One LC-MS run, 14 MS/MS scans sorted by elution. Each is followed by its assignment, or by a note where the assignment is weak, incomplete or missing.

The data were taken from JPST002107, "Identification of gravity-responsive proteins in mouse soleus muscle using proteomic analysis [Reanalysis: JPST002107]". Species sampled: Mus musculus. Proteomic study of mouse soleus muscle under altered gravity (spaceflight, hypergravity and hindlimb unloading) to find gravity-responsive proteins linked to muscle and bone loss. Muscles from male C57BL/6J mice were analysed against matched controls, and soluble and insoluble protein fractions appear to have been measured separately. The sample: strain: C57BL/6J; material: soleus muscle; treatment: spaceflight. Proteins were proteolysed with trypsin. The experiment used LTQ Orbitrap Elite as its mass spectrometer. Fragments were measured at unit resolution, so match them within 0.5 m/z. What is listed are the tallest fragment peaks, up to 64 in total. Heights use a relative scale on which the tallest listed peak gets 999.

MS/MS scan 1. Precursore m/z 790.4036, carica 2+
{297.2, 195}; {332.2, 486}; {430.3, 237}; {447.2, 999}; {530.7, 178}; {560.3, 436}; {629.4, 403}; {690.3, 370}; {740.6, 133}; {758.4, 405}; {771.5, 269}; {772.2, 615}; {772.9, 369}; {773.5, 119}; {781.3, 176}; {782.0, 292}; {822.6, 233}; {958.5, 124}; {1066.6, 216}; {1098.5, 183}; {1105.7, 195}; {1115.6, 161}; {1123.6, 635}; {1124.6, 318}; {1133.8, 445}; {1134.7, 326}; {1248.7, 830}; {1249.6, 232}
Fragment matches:
332.2 → y3
447.2 → y4
560.3 → y5
822.6 → y7
1066.6 → y9
1123.6 → y10
690.3 → y12 2+
629.4 → b6
758.4 → b7
1133.8 → b10
1248.7 → b11
430.3 → y4-NH3
1115.6 → b10-H2O
1105.7 → a10 or y10-H2O
781.3 → parent-H2O 2+
1124.6 → y10 M+1
1134.7 → b10 M+1
1249.6 → b11 M+1
First choice: AEKKGDEYVIN[Deamidated]GQK, 98%
Bond coverage: 8 of 13

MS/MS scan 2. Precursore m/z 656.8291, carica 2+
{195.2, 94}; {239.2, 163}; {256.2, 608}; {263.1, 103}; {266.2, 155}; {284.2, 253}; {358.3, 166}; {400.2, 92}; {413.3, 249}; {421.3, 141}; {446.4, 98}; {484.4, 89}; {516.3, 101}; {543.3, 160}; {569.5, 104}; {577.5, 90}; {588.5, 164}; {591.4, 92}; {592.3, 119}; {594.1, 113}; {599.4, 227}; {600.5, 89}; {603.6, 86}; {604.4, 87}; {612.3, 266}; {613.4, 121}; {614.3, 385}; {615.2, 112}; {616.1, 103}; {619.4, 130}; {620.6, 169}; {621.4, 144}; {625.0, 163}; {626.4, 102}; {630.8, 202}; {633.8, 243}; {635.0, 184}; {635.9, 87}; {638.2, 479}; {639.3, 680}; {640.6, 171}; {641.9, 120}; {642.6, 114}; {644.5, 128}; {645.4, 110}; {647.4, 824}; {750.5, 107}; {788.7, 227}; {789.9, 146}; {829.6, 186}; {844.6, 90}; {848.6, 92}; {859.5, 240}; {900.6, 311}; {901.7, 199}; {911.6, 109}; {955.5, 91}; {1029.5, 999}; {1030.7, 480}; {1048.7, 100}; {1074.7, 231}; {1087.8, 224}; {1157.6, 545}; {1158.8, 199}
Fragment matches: nothing assigned
First choice: unidentified

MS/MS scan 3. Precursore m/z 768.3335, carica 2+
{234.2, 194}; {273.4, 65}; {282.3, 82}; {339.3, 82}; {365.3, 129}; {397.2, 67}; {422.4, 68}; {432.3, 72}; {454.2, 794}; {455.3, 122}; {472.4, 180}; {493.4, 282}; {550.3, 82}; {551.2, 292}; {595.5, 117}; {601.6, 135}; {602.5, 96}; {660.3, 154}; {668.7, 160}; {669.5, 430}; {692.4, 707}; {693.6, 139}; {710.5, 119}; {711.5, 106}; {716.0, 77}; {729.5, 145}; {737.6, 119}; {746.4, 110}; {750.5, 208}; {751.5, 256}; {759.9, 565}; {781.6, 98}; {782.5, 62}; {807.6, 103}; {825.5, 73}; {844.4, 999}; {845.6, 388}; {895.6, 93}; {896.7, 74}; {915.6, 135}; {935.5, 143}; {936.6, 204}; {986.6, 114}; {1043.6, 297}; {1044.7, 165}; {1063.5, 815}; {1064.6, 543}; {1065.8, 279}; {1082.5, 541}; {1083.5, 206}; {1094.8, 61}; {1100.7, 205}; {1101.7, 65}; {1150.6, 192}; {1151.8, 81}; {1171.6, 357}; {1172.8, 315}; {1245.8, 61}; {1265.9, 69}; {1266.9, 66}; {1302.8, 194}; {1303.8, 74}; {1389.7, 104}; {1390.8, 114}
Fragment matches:
234.2 → y2
365.3 → y3
493.4 → y5
692.4 → y7
807.6 → y8
935.5 → y10
1082.5 → y11
282.3 → b2
339.3 → b3
454.2 → b4
601.6 → b5
729.5 → b7
844.4 → b8
915.6 → b9
1043.6 → b10
1100.7 → b11
1171.6 → b12
1302.8 → b13
1389.7 → b14
455.3 → b4 M+1
1044.7 → b10 M+1
1101.7 → b11 M+1
1172.8 → b12 M+1
1303.8 → b13 M+1
First choice: [Carbamidomethyl]-HSGDFGADAQGAMSK, 40%; or H[Carbamidomethyl]SGDFGADAQGAMSK, 25%; or HSGD[Carbamidomethyl]FGADAQGAMSK, 10%; or something unlisted, 25%
The peaks do not settle the modification site.

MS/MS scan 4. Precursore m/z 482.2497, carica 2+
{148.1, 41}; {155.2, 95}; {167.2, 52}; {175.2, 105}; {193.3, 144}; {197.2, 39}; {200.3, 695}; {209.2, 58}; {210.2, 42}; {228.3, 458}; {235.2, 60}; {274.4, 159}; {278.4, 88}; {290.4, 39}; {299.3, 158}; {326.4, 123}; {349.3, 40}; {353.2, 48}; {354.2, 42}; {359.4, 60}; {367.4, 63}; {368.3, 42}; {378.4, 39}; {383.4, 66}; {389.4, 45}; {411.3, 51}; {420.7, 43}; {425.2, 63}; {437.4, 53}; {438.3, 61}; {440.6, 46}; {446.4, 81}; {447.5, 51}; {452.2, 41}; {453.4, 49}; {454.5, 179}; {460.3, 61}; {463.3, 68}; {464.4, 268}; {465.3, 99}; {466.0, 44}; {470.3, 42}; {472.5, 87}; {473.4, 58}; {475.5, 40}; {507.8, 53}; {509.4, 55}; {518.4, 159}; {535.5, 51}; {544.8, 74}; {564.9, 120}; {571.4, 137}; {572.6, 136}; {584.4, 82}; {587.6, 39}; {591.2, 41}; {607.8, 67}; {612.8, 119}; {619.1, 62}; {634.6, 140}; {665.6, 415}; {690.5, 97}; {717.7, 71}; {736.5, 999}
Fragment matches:
175.2 → y1
274.4 → y2
389.4 → y3
518.4 → y4
665.6 → y5
736.5 → y6
228.3 → b2
299.3 → b3
446.4 → b4
690.5 → b6
200.3 → a2
First choice: [Carbamidomethyl]-GIAFEDVR, 65%; or something unlisted, 35%

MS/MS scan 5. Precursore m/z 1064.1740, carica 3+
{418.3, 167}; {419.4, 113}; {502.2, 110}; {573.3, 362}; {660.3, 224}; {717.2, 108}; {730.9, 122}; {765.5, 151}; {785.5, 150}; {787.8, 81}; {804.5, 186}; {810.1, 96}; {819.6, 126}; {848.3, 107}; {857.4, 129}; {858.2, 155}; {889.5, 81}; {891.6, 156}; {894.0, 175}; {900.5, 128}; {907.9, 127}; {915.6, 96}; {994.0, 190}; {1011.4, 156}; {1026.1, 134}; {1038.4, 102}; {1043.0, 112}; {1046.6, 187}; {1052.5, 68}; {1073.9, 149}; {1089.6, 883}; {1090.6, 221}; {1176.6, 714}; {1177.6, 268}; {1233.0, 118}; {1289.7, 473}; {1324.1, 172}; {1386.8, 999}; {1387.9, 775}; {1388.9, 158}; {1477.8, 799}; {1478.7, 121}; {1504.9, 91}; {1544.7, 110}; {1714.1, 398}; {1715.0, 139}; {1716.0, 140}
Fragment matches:
418.3 → y3
804.5 → y7
891.6 → y8
1386.8 → y13
1714.1 → y16
857.4 → y16 2+
907.9 → y17 2+
1324.1 → y26 2+
660.3 → b6
915.6 → b9
1477.8 → b15
894.0 → b18-H2O 2+
1089.6 → y10 or b11
1176.6 → b12 or y11
1289.7 → y12 or b13
1387.9 → y13 M+1
1478.7 → b15 M+1
1715.0 → y16 M+1
First choice: RSN[Deamidated]SVDTGPSSSLSTPTEPLSPTSSLGEERN, 80%; or something unlisted, 20%

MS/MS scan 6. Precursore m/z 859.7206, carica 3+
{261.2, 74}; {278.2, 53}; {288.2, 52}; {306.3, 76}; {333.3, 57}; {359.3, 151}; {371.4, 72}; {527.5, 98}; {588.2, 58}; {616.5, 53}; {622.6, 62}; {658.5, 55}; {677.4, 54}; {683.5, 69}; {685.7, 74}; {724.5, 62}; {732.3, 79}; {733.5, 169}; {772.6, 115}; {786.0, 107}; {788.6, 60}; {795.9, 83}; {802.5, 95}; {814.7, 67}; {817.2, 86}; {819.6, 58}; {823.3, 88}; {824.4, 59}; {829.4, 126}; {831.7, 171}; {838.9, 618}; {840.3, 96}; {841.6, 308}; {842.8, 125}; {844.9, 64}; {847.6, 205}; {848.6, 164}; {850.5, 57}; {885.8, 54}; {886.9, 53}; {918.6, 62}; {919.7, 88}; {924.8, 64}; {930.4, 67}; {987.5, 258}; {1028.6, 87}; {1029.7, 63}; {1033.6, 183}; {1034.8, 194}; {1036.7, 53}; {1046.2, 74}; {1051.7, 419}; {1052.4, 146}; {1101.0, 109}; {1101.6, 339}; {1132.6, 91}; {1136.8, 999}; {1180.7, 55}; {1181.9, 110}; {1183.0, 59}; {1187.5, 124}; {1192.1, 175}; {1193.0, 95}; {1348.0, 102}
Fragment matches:
622.6 → y10 2+
1051.7 → y16 2+
1101.0 → y17 2+
1136.8 → y18 2+
1187.5 → y19 2+
306.3 → b2
1180.7 → b18 2+
288.2 → b2-H2O
359.3 → b3-H2O
278.2 → a2
First choice: [Carbamidomethyl]-FTAVEDQYYC[Carbamidomethyl]VDC[Carbamidomethyl]YKNFVAK, 35%; or something unlisted, 65%

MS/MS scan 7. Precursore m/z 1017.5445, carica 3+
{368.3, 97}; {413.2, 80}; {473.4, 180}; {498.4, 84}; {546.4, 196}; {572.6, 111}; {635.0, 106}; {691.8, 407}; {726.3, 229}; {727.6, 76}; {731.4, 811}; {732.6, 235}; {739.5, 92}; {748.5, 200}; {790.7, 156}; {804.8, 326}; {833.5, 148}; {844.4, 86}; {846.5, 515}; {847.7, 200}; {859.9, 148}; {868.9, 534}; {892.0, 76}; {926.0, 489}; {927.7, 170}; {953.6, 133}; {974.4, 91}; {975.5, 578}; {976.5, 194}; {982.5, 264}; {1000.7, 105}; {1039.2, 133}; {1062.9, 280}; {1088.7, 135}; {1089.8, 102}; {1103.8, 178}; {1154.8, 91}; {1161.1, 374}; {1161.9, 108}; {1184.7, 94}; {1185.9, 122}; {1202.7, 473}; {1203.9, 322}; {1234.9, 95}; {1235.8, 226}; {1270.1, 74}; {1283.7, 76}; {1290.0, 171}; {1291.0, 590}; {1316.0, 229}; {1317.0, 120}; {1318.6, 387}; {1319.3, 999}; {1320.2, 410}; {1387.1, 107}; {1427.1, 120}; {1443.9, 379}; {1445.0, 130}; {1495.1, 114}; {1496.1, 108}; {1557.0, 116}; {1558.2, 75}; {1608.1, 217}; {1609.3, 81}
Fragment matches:
546.4 → y5
731.4 → y7
846.5 → y8
975.5 → y9
1088.7 → y10
1202.7 → y11
1443.9 → y14
1557.0 → y15
498.4 → b4
726.3 → b6
953.6 → b8
635.0 → b11 2+
691.8 → b12 2+
804.8 → b14 2+
868.9 → b16 2+
1161.1 → b21 2+
1184.7 → y11-H2O
732.6 → y7 M+1
847.7 → y8 M+1
976.5 → y9 M+1
1089.8 → y10 M+1
1203.9 → y11 M+1
1445.0 → y14 M+1
1558.2 → y15 M+1
First choice: FRGHLDNISNNLLIGAINIEN[Deamidated]GKANSVR, 85%; or FRGHLDNISNNLLIGAIN[Deamidated]IENGKANSVR, 5%
The peaks do not settle the modification site.
Bond coverage: 14 of 27

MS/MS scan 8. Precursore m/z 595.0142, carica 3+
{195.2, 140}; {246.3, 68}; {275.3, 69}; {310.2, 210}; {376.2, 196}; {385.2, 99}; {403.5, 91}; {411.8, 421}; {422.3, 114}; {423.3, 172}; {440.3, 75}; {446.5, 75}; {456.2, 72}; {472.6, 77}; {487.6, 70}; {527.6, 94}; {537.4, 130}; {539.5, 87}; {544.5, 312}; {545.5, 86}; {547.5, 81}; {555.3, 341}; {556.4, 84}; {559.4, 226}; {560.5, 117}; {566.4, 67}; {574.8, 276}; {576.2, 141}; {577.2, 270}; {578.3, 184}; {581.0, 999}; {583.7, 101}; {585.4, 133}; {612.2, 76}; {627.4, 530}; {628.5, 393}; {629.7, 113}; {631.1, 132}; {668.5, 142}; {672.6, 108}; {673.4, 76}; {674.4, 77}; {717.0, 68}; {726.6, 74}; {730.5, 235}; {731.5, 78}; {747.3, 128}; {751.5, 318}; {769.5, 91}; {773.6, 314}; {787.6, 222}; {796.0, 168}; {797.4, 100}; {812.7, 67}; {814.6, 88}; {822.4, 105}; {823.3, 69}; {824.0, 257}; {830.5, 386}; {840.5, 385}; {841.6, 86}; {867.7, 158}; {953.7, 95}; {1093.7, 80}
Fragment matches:
275.3 → y2
446.5 → y3
559.4 → y4
672.6 → y5
773.6 → y6
830.5 → y7
472.6 → y8 2+
195.2 → b2
456.2 → b4
555.3 → b5
668.5 → b6
769.5 → b7
385.2 → b7 2+
840.5 → b8
953.7 → b9
812.7 → y7-H2O
814.6 → y15-H2O 2+
822.4 → b8-H2O
411.8 → b8-H2O 2+
1093.7 → b11-H2O
547.5 → b11-H2O 2+
823.3 → b8-H2O M+1
841.6 → b8 M+1
First choice: HGC[Carbamidomethyl]TVLTALGTILK[Carbamyl]KK, 75%; or HGC[Carbamidomethyl]TVLTALGTILKK[Carbamyl]K, 15%
The peaks do not settle the modification site.

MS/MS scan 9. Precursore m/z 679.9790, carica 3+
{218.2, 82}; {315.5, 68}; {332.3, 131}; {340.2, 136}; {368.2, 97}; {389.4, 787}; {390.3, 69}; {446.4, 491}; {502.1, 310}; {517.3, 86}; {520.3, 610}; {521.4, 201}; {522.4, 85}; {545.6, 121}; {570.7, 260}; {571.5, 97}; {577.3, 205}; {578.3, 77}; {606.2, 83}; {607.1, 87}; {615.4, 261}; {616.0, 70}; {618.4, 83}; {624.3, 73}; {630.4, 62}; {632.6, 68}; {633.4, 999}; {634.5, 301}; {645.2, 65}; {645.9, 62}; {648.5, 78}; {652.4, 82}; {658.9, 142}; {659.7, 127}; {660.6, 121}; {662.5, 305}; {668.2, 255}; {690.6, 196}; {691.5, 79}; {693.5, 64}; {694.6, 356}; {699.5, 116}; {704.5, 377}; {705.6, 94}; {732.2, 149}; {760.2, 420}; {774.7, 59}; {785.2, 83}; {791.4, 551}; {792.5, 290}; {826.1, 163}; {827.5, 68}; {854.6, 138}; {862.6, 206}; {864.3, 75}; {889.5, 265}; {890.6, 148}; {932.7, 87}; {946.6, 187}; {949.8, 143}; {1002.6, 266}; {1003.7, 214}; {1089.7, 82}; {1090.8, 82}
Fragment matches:
218.2 → y2
332.3 → y3
389.4 → y4
520.3 → y5
633.4 → y6
704.5 → y7
791.4 → y8
862.6 → y9
368.2 → b2
889.5 → b7
1002.6 → b8
1089.7 → b9
545.6 → b9 2+
668.2 → b12 2+
760.2 → b14 2+
946.6 → b18 2+
699.5 → b5-H2O
658.9 → b12-H2O 2+
694.6 → b13-H2O 2+
340.2 → a2
615.4 → y6-H2O or b11-H2O 2+
390.3 → y4 M+1
521.4 → y5 M+1
634.5 → y6 M+1
705.6 → y7 M+1
792.5 → y8 M+1
890.6 → b7 M+1
1003.7 → b8 M+1
First choice: [Carbamidomethyl]-YFDSFGDLSSASAIMGNAK, 50%; or YFD[Carbamidomethyl]SFGDLSSASAIMGNAK, 15%; or YFDSFGD[Carbamidomethyl]LSSASAIMGNAK, 10%; or something unlisted, 25%
The peaks do not settle the modification site.

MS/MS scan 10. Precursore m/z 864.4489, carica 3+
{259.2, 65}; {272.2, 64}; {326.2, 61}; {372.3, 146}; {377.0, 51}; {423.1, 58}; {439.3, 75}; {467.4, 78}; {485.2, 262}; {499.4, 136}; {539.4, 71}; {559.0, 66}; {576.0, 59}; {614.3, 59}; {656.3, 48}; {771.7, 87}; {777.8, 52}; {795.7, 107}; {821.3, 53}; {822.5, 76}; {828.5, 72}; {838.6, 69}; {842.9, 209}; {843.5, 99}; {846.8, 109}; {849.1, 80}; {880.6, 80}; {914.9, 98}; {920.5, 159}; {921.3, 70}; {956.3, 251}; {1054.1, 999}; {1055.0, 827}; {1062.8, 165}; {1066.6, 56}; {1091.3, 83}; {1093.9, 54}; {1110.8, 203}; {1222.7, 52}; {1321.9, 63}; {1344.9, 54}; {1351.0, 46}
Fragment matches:
439.3 → y7 2+
920.5 → y15 2+
614.3 → y15 3+
956.3 → y16 2+
1054.1 → y18 2+
1110.8 → y19 2+
259.2 → b2
372.3 → b3
485.2 → b4
1222.7 → y21-H2O 2+
467.4 → b4-H2O
849.1 → b15-H2O 2+
First choice: EEIIPVAPEYDK[Carbamidomethyl]SGEYPFPLIK, 10%; or EEIIPVAPEYD[Carbamidomethyl]KSGEYPFPLIK, 10%; or EEIIPVAPE[Carbamidomethyl]YDKSGEYPFPLIK, 10%; or EEIIPVAPEYDKSGE[Carbamidomethyl]YPFPLIK, 5%; or something unlisted, 65%
The peaks do not settle the modification site.

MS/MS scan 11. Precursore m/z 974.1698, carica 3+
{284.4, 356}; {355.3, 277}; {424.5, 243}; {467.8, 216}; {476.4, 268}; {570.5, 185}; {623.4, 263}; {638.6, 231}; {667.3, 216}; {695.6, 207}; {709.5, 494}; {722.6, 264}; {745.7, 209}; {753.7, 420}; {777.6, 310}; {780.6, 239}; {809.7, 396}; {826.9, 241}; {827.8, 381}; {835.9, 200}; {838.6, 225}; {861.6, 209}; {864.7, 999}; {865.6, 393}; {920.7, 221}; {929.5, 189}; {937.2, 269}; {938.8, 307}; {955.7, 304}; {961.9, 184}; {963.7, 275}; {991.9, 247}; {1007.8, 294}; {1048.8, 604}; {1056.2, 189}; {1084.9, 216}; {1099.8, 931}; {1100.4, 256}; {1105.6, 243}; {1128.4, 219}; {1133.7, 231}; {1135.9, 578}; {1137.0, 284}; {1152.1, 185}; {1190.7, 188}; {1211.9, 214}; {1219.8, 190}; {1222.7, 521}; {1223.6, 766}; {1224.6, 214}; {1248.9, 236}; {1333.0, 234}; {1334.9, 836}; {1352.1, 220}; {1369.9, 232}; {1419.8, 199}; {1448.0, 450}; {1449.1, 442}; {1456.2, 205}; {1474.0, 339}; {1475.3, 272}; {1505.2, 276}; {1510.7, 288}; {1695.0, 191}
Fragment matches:
284.4 → y2
355.3 → y3
777.6 → y6
864.7 → y7
1048.8 → y9
1135.9 → y10
1248.9 → y11
1474.0 → y14
1133.7 → y22 2+
1190.7 → y23 2+
991.9 → b11
1219.8 → b13
1334.9 → b14
1448.0 → b15
937.2 → b20 2+
780.6 → b9-NH3
963.7 → b21-H2O 2+ or a11
865.6 → y7 M+1
1137.0 → y10 M+1
1449.1 → b15 M+1
First choice: VADALANAAGHLDDLPGALSALSDLH[Carbamidomethyl]AHK, 15%; or VADALANAAGHLDDLPGALSALSDLHAH[Carbamidomethyl]K, 10%; or VADALANAAGHLDDLPGALSALSD[Carbamidomethyl]LHAHK, 10%; or something unlisted, 65%
The peaks do not settle the modification site.

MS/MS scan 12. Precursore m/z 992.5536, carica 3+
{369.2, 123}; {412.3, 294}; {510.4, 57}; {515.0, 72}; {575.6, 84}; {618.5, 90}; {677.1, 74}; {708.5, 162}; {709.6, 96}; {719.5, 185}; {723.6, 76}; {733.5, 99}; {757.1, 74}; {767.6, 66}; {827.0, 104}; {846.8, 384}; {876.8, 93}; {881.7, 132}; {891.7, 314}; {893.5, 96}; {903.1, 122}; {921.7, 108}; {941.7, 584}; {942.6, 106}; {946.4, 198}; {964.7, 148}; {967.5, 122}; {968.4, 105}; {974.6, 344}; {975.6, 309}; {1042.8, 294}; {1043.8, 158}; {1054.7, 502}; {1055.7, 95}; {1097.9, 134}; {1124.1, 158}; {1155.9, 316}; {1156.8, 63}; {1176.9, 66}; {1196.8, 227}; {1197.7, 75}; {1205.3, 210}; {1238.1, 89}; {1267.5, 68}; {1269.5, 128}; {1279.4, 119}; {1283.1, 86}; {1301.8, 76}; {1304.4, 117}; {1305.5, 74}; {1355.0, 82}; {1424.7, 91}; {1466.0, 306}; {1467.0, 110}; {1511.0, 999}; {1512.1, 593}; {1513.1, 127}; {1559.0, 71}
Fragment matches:
618.5 → y5
941.7 → y8
1042.8 → y9
1155.9 → y10
1511.0 → y13
1304.4 → y23 2+
891.7 → b8
1054.7 → b9
677.1 → b12 2+
1466.0 → b13
733.5 → b13 2+
846.8 → b15 2+
967.5 → b17 2+
942.6 → y8 M+1
1043.8 → y9 M+1
1055.7 → b9 M+1
1156.8 → y10 M+1
1467.0 → b13 M+1
1512.1 → y13 M+1
First choice: [Carbamidomethyl]-VLVAQHDAYKGLLPEELTPLILETQK, 35%; or something unlisted, 65%

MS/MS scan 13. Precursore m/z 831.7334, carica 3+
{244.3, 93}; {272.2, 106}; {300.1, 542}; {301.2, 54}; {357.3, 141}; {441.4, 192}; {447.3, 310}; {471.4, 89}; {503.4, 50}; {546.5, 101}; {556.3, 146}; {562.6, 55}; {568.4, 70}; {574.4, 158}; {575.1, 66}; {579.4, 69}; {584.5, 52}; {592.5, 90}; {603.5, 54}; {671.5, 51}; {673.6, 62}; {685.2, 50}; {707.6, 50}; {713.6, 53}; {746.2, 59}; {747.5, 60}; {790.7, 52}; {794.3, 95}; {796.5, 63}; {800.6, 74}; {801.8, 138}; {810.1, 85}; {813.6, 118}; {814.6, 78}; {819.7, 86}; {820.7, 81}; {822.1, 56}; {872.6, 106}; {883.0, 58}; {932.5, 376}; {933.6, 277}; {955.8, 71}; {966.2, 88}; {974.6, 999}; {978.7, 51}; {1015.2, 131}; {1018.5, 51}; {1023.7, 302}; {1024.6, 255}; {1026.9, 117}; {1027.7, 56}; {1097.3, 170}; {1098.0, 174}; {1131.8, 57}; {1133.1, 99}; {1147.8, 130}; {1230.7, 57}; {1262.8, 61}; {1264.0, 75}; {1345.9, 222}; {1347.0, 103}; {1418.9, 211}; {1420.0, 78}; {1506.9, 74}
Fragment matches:
441.4 → y3
556.3 → y4
671.5 → y5
932.5 → y7
1147.8 → y9
574.4 → y9 2+
1262.8 → y10
1023.7 → y17 2+
1097.3 → y18 2+
800.6 → y6-H2O
933.6 → y7 M+1
First choice: [Carbamyl]-ADAFVGTWKLVDSKNFDDYMK, 80%; or something unlisted, 20%

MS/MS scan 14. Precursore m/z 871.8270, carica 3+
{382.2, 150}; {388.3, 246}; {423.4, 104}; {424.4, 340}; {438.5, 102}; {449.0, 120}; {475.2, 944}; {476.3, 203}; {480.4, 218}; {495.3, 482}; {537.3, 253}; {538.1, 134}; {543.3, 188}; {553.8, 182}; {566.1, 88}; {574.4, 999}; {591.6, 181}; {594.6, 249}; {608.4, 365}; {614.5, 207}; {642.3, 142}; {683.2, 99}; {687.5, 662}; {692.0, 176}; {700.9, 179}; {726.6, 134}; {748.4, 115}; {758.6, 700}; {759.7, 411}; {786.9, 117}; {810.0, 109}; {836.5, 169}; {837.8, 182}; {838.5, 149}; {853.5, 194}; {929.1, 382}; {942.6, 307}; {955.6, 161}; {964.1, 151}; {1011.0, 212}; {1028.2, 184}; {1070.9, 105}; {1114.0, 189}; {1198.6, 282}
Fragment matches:
388.3 → y4
475.2 → y5
574.4 → y6
687.5 → y7
758.6 → y8
942.6 → y10
543.3 → b4
700.9 → b12 2+
836.5 → b15 2+
964.1 → b18 2+
1114.0 → b21 2+
1198.6 → b23 2+
692.0 → b12-H2O 2+
476.3 → y5 M+1
759.7 → y8 M+1
First choice: [Carbamidomethyl]-NQDKNIVFSPLSISAALALVSLGAK, 30%; or something unlisted, 70%